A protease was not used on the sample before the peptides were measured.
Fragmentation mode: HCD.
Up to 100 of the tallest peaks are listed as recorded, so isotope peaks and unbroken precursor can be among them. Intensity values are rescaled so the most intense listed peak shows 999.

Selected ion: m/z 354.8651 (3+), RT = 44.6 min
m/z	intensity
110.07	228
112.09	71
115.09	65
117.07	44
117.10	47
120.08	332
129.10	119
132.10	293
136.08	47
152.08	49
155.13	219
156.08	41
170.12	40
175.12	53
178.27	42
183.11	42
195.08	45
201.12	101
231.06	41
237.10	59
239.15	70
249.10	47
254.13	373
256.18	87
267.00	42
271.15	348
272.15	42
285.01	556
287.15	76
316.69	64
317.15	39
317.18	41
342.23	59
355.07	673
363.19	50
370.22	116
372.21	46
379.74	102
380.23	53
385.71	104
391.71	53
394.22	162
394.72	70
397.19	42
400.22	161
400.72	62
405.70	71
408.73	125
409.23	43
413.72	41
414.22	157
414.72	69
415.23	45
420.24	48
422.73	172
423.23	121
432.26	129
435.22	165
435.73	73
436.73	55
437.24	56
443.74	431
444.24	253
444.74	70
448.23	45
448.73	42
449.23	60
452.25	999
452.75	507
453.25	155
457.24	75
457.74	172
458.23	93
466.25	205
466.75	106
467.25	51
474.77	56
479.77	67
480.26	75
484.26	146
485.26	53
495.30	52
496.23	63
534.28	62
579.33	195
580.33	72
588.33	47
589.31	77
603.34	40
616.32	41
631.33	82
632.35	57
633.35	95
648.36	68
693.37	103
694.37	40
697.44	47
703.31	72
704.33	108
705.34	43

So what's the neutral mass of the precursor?
Taking the proton mass 1.00728 off the m/z and then multiplying by 3 gives 1061.573 Da.

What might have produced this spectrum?
NRVNFRGSL [99%]

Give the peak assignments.
132.10	y1
432.26	y4
579.33	y5
693.37	y6
474.77	y8++
271.15	b2
370.22	b3
484.26	b4
631.33	b5
394.22	b6++
422.73	b7++
466.25	b8++
201.12	y2-H2O
415.23	y4-NH3
254.13	b2-NH3
385.71	b6-NH3++
413.72	b7-H2O++
414.22	b7-NH3++
457.24	b8-H2O++
457.74	b8-NH3++
342.23	a3
603.34	a5
448.23	internal FRGS
112.09	Imm-R-NH3
120.08	Imm-F
272.15	b2 iso1
394.72	b6++ iso1
414.72	b7-NH3++ iso1
423.23	b7++ iso1
466.75	b8++ iso1
467.25	b8++ iso2
580.33	y5 iso1
694.37	y6 iso1

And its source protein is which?
Transcription initiation factor IIA subunit 2 (GTF2A2, P52657), residues 54 to 62.

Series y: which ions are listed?
y1, y4, y5, y6 and y8.